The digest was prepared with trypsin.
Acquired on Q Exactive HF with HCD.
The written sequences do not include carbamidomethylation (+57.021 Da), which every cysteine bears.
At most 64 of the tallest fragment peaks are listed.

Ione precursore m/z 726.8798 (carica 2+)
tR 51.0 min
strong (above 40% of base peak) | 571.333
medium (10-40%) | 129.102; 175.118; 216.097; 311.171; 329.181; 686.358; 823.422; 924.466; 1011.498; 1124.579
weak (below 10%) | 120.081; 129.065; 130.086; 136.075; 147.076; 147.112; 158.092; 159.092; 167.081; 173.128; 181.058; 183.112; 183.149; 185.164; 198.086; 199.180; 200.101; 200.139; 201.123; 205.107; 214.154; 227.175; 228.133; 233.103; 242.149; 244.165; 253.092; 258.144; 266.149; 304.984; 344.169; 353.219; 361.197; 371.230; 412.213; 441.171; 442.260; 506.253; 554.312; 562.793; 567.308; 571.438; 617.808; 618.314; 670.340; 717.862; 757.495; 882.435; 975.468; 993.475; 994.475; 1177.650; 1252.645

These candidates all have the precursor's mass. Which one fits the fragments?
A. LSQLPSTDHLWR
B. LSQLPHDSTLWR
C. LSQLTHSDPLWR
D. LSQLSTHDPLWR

Candidate D. Matching b and y ions: 11 for A, 11 for B, 14 for C and 17 for D.

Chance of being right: 0.99
Fragment annotation:
571.333  y4
1011.498  y8
175.118  y1
311.171  b3-H2O
1124.579  y9
924.466  y7
329.181  b3
216.097  internal SQ
823.422  y6
686.358  y5
882.435  b8
618.314  y10-NH3++
201.123  b2
183.112  b2-H2O
412.213  y6++
173.128  a2
214.154  internal QL-CO
441.171  internal STHD
159.092  imm(W)
344.169  y2-NH3
442.260  b4
242.149  internal QL
253.092  internal HD
562.793  y9++
361.197  y2
670.340  y11++
994.475  y8-NH3
1252.645  y10
554.312  y4-NH3
158.092  y1-NH3
198.086  internal SQ-H2O
506.253  y8++